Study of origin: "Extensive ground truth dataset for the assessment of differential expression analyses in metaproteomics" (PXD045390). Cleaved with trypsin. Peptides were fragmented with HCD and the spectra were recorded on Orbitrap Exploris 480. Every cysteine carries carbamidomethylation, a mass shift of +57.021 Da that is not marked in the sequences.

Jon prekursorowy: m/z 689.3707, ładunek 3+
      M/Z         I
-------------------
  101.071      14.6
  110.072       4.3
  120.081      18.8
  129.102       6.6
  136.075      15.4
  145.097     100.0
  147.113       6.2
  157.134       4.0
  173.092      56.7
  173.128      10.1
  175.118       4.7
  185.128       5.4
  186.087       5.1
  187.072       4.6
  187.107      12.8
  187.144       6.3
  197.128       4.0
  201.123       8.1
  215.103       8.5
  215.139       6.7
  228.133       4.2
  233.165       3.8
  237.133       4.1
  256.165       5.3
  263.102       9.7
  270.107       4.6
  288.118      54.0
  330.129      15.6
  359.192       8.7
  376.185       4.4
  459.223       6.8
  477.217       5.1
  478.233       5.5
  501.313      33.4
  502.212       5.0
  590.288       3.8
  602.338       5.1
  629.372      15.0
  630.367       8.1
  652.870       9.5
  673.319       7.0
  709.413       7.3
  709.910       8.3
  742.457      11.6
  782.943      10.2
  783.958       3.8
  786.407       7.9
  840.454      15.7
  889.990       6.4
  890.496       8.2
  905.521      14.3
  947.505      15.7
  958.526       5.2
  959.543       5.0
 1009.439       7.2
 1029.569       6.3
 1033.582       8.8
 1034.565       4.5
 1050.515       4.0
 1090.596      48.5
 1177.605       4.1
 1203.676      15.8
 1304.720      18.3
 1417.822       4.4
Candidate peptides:
1. TADVDFLTIGQYLQPTRK (prob. 0.99)
Modifications: none
Elemental formula: C93H148N24O29
Calculated monoisotopic mass: 2065.0844 Da
Error: +2.8 ppm
Bond coverage: 14 of 17
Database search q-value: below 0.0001
Measured neutral mass: 2065.090 Da
Order not fixed by the main ion series: T1-A2, P15-R17
Annotated peaks: 101.071 is immonium Q, 120.081 is immonium F, 129.102 is y1-H2O, 136.075 is immonium Y, 145.097 is a2, 147.113 is y1, 173.092 is b2, 186.087 is int GQ, 187.072 is int AD, 187.107 is int DV-CO, 187.144 is int LT-CO, 197.128 is int LT-H2O, 215.103 is int DV, 215.139 is int LT, 263.102 is int DF, 270.107 is b3-H2O, 288.118 is b3, 330.129 is int DVD, 376.185 is int DFL, 501.313 is y4, 502.212 is b5, 602.338 is y10²⁺, 629.372 is y5, 652.870 is y11²⁺, 709.413 is y12²⁺, 709.910 is y12²⁺ iso1, 742.457 is y6, 782.943 is y13²⁺, 840.454 is y14²⁺, 889.990 is y15²⁺, 890.496 is y15²⁺ iso1, 905.521 is y7, 947.505 is y16²⁺, 1033.582 is y8, 1090.596 is y9, 1203.676 is y10, 1304.720 is y11, 1417.822 is y12